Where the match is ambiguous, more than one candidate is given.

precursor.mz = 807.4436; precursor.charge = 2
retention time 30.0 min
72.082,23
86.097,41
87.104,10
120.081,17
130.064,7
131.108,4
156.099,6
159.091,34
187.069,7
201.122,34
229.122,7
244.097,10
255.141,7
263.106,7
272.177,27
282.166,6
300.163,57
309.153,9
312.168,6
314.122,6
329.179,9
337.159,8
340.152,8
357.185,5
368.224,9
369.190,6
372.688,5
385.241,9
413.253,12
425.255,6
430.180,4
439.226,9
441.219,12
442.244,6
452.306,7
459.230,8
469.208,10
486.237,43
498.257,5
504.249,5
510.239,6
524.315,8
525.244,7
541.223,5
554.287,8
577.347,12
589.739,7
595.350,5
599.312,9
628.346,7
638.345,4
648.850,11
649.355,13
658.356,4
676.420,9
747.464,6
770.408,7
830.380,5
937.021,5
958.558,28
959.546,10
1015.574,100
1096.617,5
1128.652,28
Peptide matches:
1. GEIWLGPNAVLAFAR	near certain
Modifications: none
Calculated monoisotopic mass: 1612.8726 Da
Error: +0.1 ppm
Share of listed intensity explained: 57%
Bond coverage: 8 of 14
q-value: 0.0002
Protein match: L-2-hydroxyglutarate dehydrogenase, mitochondrial (410999, A0A7M7GZX1)
Organism: Apis mellifera
Measured neutral mass: 1612.873 Da
Residues the ladder does not order: G1-E2, P7-N8, L11-R15
Fragment ions: y10 1015.574; b3 300.163; b4 486.237; immonium L/I 86.097; immonium W 159.091; y9 958.558; y11 1128.652; immonium V 72.082; immonium F 120.081; y12-NH3^2 649.355; internal-IWL 413.253; y5 577.347; y9 isotope 959.546; y6 676.420; b5 599.312; b2 187.069; y14-NH3^2 770.408; y2-NH3 229.122; y7 747.464; b6-H2O 638.345

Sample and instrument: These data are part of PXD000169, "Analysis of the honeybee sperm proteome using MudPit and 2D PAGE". The sample was taken from Apis mellifera. The study catalogues the proteins of honeybee sperm. Sperm was separated from seminal fluid of pooled ejaculates from sexually mature males and analysed by 2D PAGE with LC-MS of spots and by gel-free MudPIT. Experimental condition: material: sperm; time: adult male, 2-3 weeks after emergence; method: MudPIT, strong cation exchange then C18, Agilent QTOF. Digest: trypsin.